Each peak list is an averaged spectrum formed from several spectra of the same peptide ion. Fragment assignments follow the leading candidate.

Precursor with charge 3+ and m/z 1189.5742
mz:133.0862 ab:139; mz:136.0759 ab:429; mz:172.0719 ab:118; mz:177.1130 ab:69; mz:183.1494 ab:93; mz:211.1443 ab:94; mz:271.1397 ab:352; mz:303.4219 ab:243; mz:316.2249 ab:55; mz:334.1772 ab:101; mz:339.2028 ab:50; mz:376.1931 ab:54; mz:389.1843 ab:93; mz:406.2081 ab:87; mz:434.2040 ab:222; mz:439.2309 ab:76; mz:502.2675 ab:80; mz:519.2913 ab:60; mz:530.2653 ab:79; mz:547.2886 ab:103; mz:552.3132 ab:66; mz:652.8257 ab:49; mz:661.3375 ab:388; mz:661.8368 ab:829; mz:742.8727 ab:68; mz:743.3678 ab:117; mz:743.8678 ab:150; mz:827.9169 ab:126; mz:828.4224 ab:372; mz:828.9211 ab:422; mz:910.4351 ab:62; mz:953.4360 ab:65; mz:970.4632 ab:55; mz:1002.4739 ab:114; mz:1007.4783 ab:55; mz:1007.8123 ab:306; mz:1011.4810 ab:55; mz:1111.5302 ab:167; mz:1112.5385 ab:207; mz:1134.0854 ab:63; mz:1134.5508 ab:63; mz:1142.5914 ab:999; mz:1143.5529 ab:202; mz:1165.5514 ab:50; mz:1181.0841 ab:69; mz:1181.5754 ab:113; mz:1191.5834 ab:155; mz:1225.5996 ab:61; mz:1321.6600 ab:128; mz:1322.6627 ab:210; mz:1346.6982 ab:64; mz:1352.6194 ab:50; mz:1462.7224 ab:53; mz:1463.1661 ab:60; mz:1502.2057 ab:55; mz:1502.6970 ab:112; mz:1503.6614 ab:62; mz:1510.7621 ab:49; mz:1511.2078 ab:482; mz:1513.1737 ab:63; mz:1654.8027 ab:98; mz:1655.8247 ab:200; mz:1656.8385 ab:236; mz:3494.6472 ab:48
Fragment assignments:
mz,ion
376.1931,y3 +NSR
953.4360,y8
1112.5385,y20^2+
172.0719,b2 +GN
271.1397,b3 +V
434.2040,b4 +Y
547.2886,b5 +I
1002.4739,b9
1011.4810,y18-17^2+
1502.2057,y27-17^2+
530.2653,b5-17
406.2081,a4
519.2913,a5
136.0759,imm. Y
1502.6970,y27-17^2+ 13C
Candidates, best first:
* GNVYIPPC[Carbamidomethyl]TINNGQNIVVDFGNINPEHVDNSR: very likely, 90%
PTMs: carbamidomethylation on C8 | Elemental formula: C153H236N46O51S | Monoisotopic mass: 3565.7008 Da | Intensity explained: 21% | Order not fixed by the main ion series: G1-N2, P6-T9, I10-N12, G13-N24, P25-D29, N30-R32

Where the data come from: The analysed material came from Escherichia coli. Fragmentation: HCD.